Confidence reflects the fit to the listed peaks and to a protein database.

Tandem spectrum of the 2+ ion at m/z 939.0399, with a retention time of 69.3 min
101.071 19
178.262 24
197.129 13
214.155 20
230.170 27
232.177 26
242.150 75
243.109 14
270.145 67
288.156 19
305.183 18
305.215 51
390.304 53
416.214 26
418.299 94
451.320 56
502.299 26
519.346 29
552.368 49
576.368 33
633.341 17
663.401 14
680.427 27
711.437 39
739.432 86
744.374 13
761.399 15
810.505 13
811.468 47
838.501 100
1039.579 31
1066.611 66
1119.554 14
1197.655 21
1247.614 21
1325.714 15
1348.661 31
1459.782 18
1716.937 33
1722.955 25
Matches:
1. [+304.2071]-ITGYVVEMQTK[+304.2071] (firm, 99%)
Elemental formula: C72[13C]14H143N15[15N]4O24S
Calculated mass: 1876.0625 Da
Precursor error: +1.5 ppm
Share of listed intensity explained: 62%
Bonds covered: 9 of 10
Species: Mus musculus
Precursor neutral mass: 1876.065 Da
Labelled peaks:
* 101.071 = imm. Q
* 305.215 = intact tag
* 390.304 = a1
* 418.299 = b1
* 451.320 = y1
* 519.346 = b2
* 552.368 = y2
* 576.368 = b3
* 663.401 = y3-NH3
* 680.427 = y3
* 711.437 = a4
* 739.432 = b4
* 810.505 = a5
* 811.468 = y4
* 838.501 = b5
* 1039.579 = y6
* 1066.611 = b7
* 1197.655 = b8
* 1325.714 = b9
* 1459.782 = y10

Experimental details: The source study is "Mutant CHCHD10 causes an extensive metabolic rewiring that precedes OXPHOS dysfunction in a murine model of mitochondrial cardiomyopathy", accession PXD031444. The sample analysed here came from Mus musculus. Recorded for this sample: material: heart. Proteolysis was carried out with trypsin. Fragment spectra were generated by HCD and measured on Orbitrap Fusion Lumos.